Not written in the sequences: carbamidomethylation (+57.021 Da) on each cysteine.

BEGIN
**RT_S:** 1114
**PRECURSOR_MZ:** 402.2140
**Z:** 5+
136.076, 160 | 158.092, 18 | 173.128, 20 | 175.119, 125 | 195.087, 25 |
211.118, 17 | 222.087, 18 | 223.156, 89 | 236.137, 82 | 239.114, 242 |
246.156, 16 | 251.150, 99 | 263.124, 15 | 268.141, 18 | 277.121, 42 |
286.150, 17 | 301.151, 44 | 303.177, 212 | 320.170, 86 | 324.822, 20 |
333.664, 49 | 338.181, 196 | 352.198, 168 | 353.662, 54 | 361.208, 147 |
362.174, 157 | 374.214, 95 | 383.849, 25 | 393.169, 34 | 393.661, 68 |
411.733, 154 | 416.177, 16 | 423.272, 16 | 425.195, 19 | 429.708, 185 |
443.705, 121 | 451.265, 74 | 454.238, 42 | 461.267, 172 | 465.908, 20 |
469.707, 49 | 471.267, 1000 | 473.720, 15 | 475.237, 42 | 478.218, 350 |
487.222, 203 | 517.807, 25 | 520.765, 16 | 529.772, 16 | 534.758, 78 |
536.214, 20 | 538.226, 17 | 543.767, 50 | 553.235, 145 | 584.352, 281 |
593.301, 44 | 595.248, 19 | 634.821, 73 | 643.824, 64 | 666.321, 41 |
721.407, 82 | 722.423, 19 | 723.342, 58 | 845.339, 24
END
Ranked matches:
1) KGN[Deamidated]N[Deamidated]HLGYSLVTHIPAGAR | 0.98
Modified residues: deamidation on N3 and deamidation on N4
Chemical formula: C88H139N27O27
Theoretical neutral mass: 2006.0334 Da
Error: +0.1 ppm
Share of listed intensity explained: 89%
Bonds covered: 16 of 18
Taxon: Mus musculus
Measured neutral mass: 2006.034 Da
Peaks accounted for:
- y(1), 175.119
- y(2), 246.156
- y(3), 303.177
- y(4), 374.214
- y(5), 471.267
- y(5)^2, 236.137
- y(6), 584.352
- y(7), 721.407
- y(7)^2, 361.208
- y(8)^2, 411.733
- y(9)^2, 461.267
- y(10)^2, 517.807
- b(3), 301.151
- b(4), 416.177
- b(5), 553.235
- b(5)^2, 277.121
- b(6), 666.321
- b(6)^2, 333.664
- b(7), 723.342
- b(7)^2, 362.174
- b(8)^2, 443.705
- b(9)^2, 487.222
- b(10)^2, 543.767
- b(11)^2, 593.301
- b(12)^2, 643.824
- b(13)^3, 475.237
- y(1)-17, 158.092
- y(3)-17, 286.150
- y(5)-17, 454.238
- b(5)-17, 536.214
- b(7)-17^2, 353.662
- b(9)-18^2, 478.218
- b(10)-18^2, 534.758
- b(12)-18^2, 634.821
- int TH-28, 211.118
- int HL-28, 223.156
- int TH, 239.114
- int HL, 251.150
- int VTH-18, 320.170
- int VTH, 338.181
- int THI, 352.198
- int LVTH, 451.265
- imm. Y, 136.076

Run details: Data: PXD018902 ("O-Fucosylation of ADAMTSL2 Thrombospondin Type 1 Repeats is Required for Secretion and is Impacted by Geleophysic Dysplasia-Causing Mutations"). The biological source of the sample is Mus musculus. Experimental condition: strain: HEK293T (expression host); material: purified recombinant ADAMTSL2-Myc-6xHis protein. Proteins were digested with trypsin. Spectra were acquired by HCD fragmentation; the instrument was Q Exactive.